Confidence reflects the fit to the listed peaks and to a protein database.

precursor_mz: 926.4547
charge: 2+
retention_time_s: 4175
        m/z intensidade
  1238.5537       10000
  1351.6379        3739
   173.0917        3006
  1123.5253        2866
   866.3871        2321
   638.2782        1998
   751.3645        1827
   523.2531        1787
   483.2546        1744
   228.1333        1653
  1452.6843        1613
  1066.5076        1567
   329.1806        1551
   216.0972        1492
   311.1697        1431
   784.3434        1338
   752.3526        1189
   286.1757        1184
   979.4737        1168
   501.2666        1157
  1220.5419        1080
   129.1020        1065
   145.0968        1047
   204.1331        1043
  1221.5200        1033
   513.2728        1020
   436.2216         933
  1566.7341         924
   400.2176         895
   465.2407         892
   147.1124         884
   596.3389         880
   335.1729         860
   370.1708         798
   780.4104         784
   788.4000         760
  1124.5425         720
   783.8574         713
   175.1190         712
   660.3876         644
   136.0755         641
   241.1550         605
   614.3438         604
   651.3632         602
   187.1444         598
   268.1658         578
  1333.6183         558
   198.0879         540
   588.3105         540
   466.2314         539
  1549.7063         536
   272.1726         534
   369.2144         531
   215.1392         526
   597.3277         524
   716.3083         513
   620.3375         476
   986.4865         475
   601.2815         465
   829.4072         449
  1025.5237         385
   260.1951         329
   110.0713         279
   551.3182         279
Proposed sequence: TAINTLN(deam)GSIDIDSTMGK (99%)
Mods: deamidation on N7; Chemical formula: C76H130N20O31S; Bond coverage: 16 of 17; Protein: Chemotaxis protein CheA (VC_2063, Q9KQD7); Location: 614-631; Species: Vibrio cholerae; Precursor neutral mass: 1850.895 Da
Marked peaks: 129.1020 [y1-H2O] | 145.0968 [a2] | 147.1124 [y1] | 173.0917 [b2] | 187.1444 [int. TL-CO] | 198.0879 [int. NT-H2O] | 204.1331 [y2] | 215.1392 [int. TL] | 216.0972 [int. NT] | 228.1333 [int. IN] | 268.1658 [b3-H2O] | 286.1757 [b3] | 311.1697 [int. INT-H2O] | 329.1806 [int. INT] | 335.1729 [y3] | 400.2176 [b4] | 436.2216 [y4] | 483.2546 [b5-H2O] | 501.2666 [b5] | 523.2531 [y5] | 596.3389 [b6-H2O] | 597.3277 [b6-NH3] | 614.3438 [b6] | 638.2782 [y6] | 751.3645 [y7] | 866.3871 [y8] | 979.4737 [y9] | 1066.5076 [y10] | 1123.5253 [y11] | 1220.5419 [y12-H2O] | 1221.5200 [y12-NH3] | 1238.5537 [y12] | 1333.6183 [y13-H2O] | 1351.6379 [y13] | 1452.6843 [y14] | 1549.7063 [y15-NH3] | 1566.7341 [y15]

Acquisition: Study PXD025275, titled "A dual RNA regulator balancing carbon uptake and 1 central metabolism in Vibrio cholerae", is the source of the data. Organism of origin: Vibrio cholerae O1 biovar El Tor str. N16961. Sample conditions: material: cell lysate immunoprecipitate; genotype: wild type with empty vector control; treatment: anti-FLAG pull-down; medium: LB; time: mid-log phase. Proteolytic enzyme: trypsin. Instrument and fragmentation method: Q Exactive Plus, HCD.